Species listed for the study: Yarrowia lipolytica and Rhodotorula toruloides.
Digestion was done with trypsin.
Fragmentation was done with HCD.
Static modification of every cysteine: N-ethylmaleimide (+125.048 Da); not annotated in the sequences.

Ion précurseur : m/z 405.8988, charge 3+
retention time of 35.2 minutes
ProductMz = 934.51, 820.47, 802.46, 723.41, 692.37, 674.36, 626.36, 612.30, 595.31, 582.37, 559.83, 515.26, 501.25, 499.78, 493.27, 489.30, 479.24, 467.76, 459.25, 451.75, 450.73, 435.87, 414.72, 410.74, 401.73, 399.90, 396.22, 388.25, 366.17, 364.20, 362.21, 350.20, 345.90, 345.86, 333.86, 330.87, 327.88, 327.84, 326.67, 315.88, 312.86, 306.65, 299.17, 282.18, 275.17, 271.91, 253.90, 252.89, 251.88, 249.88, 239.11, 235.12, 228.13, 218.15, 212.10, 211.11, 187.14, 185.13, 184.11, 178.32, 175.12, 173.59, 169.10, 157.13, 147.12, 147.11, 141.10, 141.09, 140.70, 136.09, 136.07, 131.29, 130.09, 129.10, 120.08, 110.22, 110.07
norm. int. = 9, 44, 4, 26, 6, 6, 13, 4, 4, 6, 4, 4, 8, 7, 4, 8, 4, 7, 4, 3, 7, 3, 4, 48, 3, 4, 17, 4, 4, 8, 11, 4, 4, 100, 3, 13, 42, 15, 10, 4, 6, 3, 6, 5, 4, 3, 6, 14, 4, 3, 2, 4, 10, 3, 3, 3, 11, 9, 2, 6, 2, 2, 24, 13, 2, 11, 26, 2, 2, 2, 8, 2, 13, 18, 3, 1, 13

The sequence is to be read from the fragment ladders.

A neutral mass of 1214.675 Da follows from the precursor at m/z 405.8988 with charge 3+.

y ions, from the C-terminus, starting at water plus a proton (19.018):
y1 147.11: +128.09 = K
y2 218.15: +71.04 = A
y3 275.17: +57.02 = G
y4 388.25: +113.08 = L/I
y5 489.30: +101.05 = T
y6 626.36: +137.06 = H
y7 723.41: +97.05 = P
y8 820.47: +97.06 = P
y9 934.51: +114.04 = N
MH+ minus the last y ion: 281.17 = an unassigned stretch

Take a proton (1.007) as the start and read the b series from the N-terminus:
b2 169.10: +168.09 = tentatively A + P, order unknown
b3 282.18: +113.08 = L/I
b4 396.22: +114.04 = N
b5 493.27: +97.05 = P

From these steps alone: <gap 168.09>LNPPHTLGAK. Any L could be I.

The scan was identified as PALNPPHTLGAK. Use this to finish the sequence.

PA accounts for the 168.09 gap (calc. 168.090).
Total: 1214.677 Da calculated, 1214.675 Da from the precursor.

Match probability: 0.99
Peak labels:
- immonium H, 110.07
- y1-H2O, 129.10
- y1-NH3, 130.09
- a2, 141.10
- y1, 147.11
- internal AL-CO, 157.13
- b2, 169.10
- internal NP-CO, 184.11
- internal AL, 185.13
- internal NP, 212.10
- y2, 218.15
- internal LN, 228.13
- internal PH, 235.12
- internal HT, 239.11
- y3, 275.17
- b3, 282.18
- internal ALN, 299.17
- y7^2, 362.21
- b7^2, 364.20
- y4, 388.25
- b4, 396.22
- precursor-H2O^3, 399.90
- y8-H2O^2, 401.73
- y8^2, 410.74
- b8^2, 414.72
- y9-NH3^2, 459.25
- y9^2, 467.76
- y5, 489.30
- b5, 493.27
- b10^2, 499.78
- y11^2, 559.83
- y6, 626.36
- y7, 723.41
- y8-H2O, 802.46
- y8, 820.47
- y9, 934.51